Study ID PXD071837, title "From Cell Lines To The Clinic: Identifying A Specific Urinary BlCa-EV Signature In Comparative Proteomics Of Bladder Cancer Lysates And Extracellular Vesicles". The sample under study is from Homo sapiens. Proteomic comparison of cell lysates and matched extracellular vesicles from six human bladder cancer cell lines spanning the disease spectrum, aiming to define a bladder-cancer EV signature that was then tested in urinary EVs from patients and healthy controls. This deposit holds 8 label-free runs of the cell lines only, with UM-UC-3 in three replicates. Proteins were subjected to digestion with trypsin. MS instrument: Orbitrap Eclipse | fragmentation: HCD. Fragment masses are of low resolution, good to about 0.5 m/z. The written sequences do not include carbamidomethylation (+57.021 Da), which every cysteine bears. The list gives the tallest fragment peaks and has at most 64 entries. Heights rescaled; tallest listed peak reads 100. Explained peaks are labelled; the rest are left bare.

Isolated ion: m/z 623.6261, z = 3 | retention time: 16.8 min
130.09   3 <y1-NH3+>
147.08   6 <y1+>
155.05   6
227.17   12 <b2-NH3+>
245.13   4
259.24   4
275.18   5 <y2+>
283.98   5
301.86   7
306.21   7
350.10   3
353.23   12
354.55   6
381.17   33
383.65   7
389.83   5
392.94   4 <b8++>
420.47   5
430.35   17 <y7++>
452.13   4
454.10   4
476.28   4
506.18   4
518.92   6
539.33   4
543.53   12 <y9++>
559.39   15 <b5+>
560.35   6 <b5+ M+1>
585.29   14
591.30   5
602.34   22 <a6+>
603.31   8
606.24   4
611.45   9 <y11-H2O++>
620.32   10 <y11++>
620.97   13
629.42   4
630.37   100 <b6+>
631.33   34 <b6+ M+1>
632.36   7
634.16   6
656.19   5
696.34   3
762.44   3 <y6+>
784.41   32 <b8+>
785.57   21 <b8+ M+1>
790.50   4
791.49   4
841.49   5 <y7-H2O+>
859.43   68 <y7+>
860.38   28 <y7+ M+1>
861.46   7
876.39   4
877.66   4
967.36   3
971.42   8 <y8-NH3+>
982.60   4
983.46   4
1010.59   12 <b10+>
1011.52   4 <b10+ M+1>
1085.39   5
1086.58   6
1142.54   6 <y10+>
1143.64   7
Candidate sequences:
1. SRDSLAPGPEPQDEDQK, 0.99
Elemental formula: C76H121N23O32 | Calculated mass: 1867.8548 Da | Explained intensity: 64% | Cleavages seen: 8 of 16 | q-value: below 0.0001 | From protein: Rho guanine nucleotide exchange factor 10 (ARHGEF10, O15013) | Taxon: Homo sapiens | Observed mass: 1867.856 Da